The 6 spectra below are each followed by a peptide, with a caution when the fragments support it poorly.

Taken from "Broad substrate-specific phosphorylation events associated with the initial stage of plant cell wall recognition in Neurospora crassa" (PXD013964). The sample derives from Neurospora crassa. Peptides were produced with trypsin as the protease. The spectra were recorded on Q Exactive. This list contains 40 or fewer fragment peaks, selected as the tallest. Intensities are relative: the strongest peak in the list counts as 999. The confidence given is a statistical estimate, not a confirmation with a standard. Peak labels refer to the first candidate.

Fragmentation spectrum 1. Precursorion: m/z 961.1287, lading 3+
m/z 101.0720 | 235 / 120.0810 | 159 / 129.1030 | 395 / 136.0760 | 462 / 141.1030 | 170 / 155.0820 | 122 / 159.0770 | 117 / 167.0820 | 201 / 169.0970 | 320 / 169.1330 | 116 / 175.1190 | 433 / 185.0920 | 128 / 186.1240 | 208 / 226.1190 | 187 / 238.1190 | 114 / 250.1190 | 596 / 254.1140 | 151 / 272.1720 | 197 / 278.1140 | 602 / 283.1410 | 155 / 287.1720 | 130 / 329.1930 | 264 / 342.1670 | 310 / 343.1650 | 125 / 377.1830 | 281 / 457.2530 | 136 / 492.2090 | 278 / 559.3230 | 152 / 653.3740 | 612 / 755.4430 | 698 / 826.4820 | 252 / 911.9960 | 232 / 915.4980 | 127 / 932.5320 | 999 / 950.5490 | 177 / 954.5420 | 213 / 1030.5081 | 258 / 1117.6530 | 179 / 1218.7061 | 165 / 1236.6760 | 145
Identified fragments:
y1+: 175.1190
y5+: 559.3230
y7+: 755.4430
y8+: 826.4820
y10+: 954.5420
y13+: 1236.6760
b2+: 159.0770
int PAN: 283.1410
int SSPA: 343.1650
Imm-Q: 101.0720
Imm-F: 120.0810
Imm-Y: 136.0760
What it could be:
- ASQLASS[Phospho]PLFYEPSSPANGAAPVSSPLR (prob. 0.25)
- ASQLASSPLFYEPSS[Phospho]PANGAAPVSSPLR (prob. 0.25)
- ASQLASSPLFY[Phospho]EPSSPANGAAPVSSPLR (prob. 0.15)
- ASQLAS[Phospho]SPLFYEPSSPANGAAPVSSPLR (prob. 0.10)
The site of the modification is ambiguous.
Precursor neutral mass: 2880.364 Da

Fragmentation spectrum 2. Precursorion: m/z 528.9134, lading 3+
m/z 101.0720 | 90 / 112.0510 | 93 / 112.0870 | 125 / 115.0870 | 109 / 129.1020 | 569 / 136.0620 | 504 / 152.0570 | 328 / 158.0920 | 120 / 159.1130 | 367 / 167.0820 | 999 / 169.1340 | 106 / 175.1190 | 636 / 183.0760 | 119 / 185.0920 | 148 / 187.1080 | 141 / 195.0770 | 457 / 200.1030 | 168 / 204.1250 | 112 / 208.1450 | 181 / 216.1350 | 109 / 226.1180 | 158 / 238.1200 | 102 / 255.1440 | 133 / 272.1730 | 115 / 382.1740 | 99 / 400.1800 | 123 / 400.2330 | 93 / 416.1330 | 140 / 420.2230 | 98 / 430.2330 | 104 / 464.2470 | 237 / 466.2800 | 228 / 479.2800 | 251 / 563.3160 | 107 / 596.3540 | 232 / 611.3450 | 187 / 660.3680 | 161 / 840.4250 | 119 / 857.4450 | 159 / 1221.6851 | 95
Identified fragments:
y1+: 175.1190
y4+: 464.2470
y5+: 563.3160
y6+: 660.3680
b2+: 200.1030
y1-NH3+: 158.0920
y8-H3PO4+: 857.4450
b2-NH3+: 183.0760
int TTVQ: 430.2330
Imm-Q: 101.0720
Imm-R-NH3: 112.0870
What it could be:
- AQETTVQS[Phospho]PVTTSR (prob. 0.85)
Modifications: phosphorylation on S8
Backbone bonds with an ion: 5 of 13
Precursor neutral mass: 1583.718 Da
Residues whose order the peaks leave open: A1-Q2, E3-S8, T11-S13

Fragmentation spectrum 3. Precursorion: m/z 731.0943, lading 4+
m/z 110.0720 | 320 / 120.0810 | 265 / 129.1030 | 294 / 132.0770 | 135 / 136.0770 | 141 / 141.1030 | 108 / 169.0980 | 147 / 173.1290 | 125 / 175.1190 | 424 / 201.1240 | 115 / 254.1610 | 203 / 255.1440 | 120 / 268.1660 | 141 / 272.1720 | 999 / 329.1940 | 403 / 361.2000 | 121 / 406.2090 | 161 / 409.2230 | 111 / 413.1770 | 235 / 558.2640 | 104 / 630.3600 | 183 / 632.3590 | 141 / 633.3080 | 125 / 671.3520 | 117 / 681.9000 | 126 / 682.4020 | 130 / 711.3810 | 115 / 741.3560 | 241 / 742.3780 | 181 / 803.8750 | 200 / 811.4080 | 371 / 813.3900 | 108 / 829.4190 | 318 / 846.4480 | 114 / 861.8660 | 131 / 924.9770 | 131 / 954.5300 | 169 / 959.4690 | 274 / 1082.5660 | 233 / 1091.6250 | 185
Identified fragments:
y1+: 175.1190
y3+: 409.2230
y5+: 633.3080
y8+: 959.4690
y15++: 861.8660
b5+: 558.2640
b6+: 671.3520
b7+: 742.3780
b8+: 829.4190
b8-H2O+: 811.4080
b8-H2O++: 406.2090
b11-H2O+: 1082.5660
int PSNN: 413.1770
Imm-H: 110.0720
Imm-F: 120.0810
What it could be:
- ERGNTLASIASVPSNNPSS[Phospho]PTQSHFSR (prob. 0.55)
- ERGNTLASIASVPSNNPS[Phospho]SPTQSHFSR (prob. 0.20)
- ERGNTLASIASVPS[Phospho]NNPSSPTQSHFSR (prob. 0.10)
The site of the modification is ambiguous.
Precursor neutral mass: 2920.348 Da

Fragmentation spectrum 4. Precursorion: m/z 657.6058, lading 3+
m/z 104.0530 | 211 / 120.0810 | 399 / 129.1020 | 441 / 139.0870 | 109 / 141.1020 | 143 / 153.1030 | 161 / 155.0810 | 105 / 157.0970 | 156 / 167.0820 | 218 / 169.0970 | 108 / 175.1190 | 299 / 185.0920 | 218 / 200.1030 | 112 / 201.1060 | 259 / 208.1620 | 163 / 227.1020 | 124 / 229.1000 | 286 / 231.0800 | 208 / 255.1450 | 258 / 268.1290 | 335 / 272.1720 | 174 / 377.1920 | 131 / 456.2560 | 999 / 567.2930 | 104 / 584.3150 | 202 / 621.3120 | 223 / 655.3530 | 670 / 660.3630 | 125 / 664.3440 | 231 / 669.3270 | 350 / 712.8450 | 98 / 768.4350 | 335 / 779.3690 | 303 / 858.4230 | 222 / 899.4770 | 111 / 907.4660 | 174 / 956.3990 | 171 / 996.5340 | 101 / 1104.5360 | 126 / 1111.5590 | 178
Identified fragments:
y1+: 175.1190
y5+: 664.3440
y6+: 779.3690
y7+: 907.4660
y9+: 1111.5590
y11++: 669.3270
y12++: 712.8450
b2-H3PO4+: 231.0800
Imm-M: 104.0530
Imm-F: 120.0810
What it could be:
- M[Oxidation]T[Phospho]MSSPEGFKDENVFR (prob. 0.55)
- M[Oxidation]TMS[Phospho]SPEGFKDENVFR (prob. 0.25)
- MT[Phospho]M[Oxidation]SSPEGFKDENVFR (prob. 0.10)
The site of the modification is ambiguous.
Precursor neutral mass: 1969.796 Da

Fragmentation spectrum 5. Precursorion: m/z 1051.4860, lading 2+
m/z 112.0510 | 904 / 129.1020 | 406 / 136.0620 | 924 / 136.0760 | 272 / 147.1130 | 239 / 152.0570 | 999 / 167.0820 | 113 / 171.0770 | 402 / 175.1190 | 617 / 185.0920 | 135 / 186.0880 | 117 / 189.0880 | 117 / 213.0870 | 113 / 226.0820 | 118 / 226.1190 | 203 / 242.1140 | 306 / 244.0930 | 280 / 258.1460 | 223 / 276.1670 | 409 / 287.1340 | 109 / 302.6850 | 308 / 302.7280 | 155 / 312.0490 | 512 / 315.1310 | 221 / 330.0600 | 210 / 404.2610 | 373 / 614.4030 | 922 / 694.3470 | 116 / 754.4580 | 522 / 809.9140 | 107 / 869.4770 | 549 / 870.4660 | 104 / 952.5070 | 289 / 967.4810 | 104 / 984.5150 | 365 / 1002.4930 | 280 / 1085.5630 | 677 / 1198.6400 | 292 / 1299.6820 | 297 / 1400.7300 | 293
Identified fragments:
y1+: 175.1190
y2+: 276.1670
y3+: 404.2610
y5+: 614.4030
b2+: 189.0880
y7-H3PO4+: 754.4580
y8-H3PO4+: 869.4770
y9-H3PO4+: 984.5150
y10-H3PO4+: 1085.5630
y11-H3PO4+: 1198.6400
y12-H3PO4+: 1299.6820
y13-H3PO4+: 1400.7300
b2-H2O+: 171.0770
b3-H2O+: 242.1140
precursor-H3PO4++: 1002.4930
int AN: 186.0880
int NE-H2O: 226.0820
int NE: 244.0930
int TAN: 287.1340
int ANE: 315.1310
What it could be:
- STANETTTLTDDAS[Phospho]PIKTR (prob. 0.99)
Modifications: phosphorylation on S14
Backbone bonds with an ion: 5 of 18
Precursor neutral mass: 2100.957 Da
Residues whose order the peaks leave open: S1-T2, A3-S14, P15-I16

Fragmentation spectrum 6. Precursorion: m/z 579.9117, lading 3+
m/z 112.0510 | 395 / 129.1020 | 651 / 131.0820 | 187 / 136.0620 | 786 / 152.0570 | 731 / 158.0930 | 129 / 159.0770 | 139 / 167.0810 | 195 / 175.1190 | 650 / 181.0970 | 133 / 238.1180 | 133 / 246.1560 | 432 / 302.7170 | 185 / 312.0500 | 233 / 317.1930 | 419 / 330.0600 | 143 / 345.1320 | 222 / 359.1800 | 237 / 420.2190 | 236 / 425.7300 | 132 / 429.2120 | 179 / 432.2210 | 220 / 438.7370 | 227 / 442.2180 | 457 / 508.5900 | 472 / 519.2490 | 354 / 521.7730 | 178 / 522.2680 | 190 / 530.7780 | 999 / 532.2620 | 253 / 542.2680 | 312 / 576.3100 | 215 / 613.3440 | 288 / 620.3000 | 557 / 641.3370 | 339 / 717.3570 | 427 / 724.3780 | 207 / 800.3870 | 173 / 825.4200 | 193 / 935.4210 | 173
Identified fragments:
y1+: 175.1190
y2+: 246.1560
y3+: 317.1930
y4+: 432.2210
y5+: 519.2490
y6+: 620.3000
y7+: 717.3570
y7++: 359.1800
b2+: 159.0770
y1-NH3+: 158.0930
y8-H3PO4+: 800.3870
b6-H3PO4+: 542.2680
b7-H3PO4+: 641.3370
a2+: 131.0820
What it could be:
- SASRAS[Phospho]VTT[Phospho]PTSDAAR (prob. 0.55)
- SAS[Phospho]RASVTT[Phospho]PTSDAAR (prob. 0.25)
- S[Phospho]ASRASVTT[Phospho]PTSDAAR (prob. 0.05)
The site of the modification is ambiguous.
Precursor neutral mass: 1736.713 Da